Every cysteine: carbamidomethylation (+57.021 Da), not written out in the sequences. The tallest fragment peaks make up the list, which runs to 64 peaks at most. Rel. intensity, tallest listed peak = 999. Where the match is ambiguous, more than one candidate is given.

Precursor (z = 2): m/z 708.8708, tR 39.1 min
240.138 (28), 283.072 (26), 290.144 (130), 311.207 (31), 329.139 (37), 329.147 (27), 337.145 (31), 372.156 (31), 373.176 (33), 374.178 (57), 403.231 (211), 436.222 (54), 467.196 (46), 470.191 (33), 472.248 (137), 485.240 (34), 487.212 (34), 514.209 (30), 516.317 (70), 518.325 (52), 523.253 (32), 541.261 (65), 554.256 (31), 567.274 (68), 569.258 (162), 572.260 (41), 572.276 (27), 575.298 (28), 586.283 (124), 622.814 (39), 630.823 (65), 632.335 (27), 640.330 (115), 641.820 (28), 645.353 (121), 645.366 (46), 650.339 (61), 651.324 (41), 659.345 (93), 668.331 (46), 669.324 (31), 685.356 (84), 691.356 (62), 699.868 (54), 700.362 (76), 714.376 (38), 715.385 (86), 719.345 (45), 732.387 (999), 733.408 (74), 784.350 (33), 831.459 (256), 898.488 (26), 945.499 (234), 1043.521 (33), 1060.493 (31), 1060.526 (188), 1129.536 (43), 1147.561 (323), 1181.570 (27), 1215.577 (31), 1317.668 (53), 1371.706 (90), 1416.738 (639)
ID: VGLSDNVSELIDR (0.99)
Modified residues: none | Formula: C59H101N17O23 | Explained intensity: 72% | Backbone bonds with an ion: 11 of 12 | Species: Brucella abortus | Order taken from the database: D12-R13
Marked peaks:
y2: 290.144
int(DNV): 329.147
y3: 403.231
b5: 472.248
y4: 516.317
b6-NH3: 569.258
b6: 586.283
y11++: 630.823
y5: 645.353
y12-H2O++: 650.339
y12++: 659.345
b7-NH3: 668.331
b7: 685.356
prec-H2O++: 699.868
prec-NH3++: 700.362
y6-H2O: 714.376
y6: 732.387
y7: 831.459
y8: 945.499
y9-NH3: 1043.521
y9: 1060.526
y10-H2O: 1129.536
y10: 1147.561
y12: 1317.668
prec: 1416.738

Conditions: Species sampled: Brucella abortus. Recorded for this sample: material: cell lysate; extract: Strep-tag affinity pull-down of MpcA (MagStrep XT beads). The digest was prepared with trypsin. The mass spectrometer was timsTOF Pro.